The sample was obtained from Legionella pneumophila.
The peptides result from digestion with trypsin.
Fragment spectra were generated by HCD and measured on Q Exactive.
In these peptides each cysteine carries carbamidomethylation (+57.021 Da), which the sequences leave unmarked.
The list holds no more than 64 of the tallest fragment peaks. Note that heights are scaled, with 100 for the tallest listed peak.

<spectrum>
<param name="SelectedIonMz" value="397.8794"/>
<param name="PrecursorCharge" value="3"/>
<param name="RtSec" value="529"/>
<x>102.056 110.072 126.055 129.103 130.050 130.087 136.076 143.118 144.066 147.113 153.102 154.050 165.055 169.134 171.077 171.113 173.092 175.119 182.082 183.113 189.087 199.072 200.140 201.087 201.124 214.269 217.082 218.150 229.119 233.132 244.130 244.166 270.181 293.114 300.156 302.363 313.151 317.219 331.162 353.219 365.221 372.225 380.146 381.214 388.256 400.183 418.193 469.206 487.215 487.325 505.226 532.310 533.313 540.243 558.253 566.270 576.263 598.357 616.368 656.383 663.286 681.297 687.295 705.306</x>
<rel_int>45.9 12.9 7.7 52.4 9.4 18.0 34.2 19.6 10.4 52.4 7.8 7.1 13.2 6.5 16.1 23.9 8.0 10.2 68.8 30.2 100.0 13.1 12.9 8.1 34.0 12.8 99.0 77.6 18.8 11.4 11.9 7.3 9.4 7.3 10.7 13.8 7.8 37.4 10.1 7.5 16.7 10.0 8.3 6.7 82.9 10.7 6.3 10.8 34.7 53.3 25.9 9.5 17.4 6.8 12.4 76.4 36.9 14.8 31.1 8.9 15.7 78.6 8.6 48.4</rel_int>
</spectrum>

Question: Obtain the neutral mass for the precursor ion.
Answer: Taking the proton mass 1.00728 off the m/z and then multiplying by 3 gives 1190.616 Da.

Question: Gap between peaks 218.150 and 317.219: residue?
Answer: Measured gap 99.069 versus residue mass 99.068: a match to valine (V).

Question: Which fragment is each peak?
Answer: y1 147.113; y2 218.150; y3 317.219; y4 388.256; y5 487.325; y5(2+) 244.166; y6 616.368; b2 244.130; b3 331.162; b4 418.193; b5 505.226; b6 576.263; b7 705.306; y1-H2O 129.103; y1-NH3 130.087; y2-H2O 200.140; y2-NH3 201.124; y6-H2O 598.357; b3-H2O 313.151; b4-H2O 400.183; b4-NH3(2+) 201.087; b5-H2O 487.215; b6-H2O 558.253; b7-H2O 687.295; int. VAV 270.181; int. AEV 300.156; imm(E) 102.056

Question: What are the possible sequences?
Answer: KDSSSAEVAVAK (very strong, 99%)

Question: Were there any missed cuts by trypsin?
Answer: The enzyme failed to cut after K1, giving a count of 1.